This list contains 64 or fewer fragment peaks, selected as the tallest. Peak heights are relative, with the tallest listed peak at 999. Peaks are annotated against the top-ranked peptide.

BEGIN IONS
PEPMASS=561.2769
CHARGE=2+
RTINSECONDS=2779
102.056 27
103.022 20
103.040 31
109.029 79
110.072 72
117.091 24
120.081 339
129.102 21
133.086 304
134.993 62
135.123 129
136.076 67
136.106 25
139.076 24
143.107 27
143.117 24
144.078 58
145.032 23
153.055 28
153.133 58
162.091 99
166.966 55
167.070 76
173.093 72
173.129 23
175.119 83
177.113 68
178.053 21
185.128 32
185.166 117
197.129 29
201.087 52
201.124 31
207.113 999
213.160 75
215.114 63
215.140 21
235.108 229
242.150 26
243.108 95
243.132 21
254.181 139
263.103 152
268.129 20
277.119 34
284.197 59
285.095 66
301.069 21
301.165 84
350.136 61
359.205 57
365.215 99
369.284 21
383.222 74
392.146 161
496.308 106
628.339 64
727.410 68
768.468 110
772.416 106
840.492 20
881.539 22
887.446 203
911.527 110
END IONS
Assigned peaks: 102.056 = imm. E, 120.081 = imm. F, 135.123 = y1-H2O, 136.106 = y1-NH3, 153.133 = y1, 207.113 = a2, 215.140 = internal EI-CO, 235.108 = b2, 243.132 = internal EI, 254.181 = y2, 263.103 = internal FD, 277.119 = internal FE, 350.136 = b3, 365.215 = y3-H2O, 383.222 = y3, 392.146 = internal DFE, 496.308 = y4, 772.416 = y6, 887.446 = y7
Leading candidate: SFDFEIETK[Label:13C(6)]
Estimated confidence: 99%
Other contenders: n/a
PTMs: a heavy SILAC label on K9; Molecular formula: C45[13C]6H74N10O18; Error: +0.8 ppm; Cleavages seen: 6 of 8; Protein match: FACT complex subunit SSRP1 (Ssrp1, Q08943); Residues: 388-396; Protein's organism: Mus musculus; Observed mass: 1120.539 Da; Stretches of unproven order: S1-F2, F4-E5

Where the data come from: Sample from Mus musculus. Sample details: material: embryonic stem cells; silac mix: Tet1 FLAG IP (light) vs empty vector IP (heavy). Digestion of the proteins employed trypsin. Instrument used: LTQ Orbitrap Velos. Fragmentation used: HCD.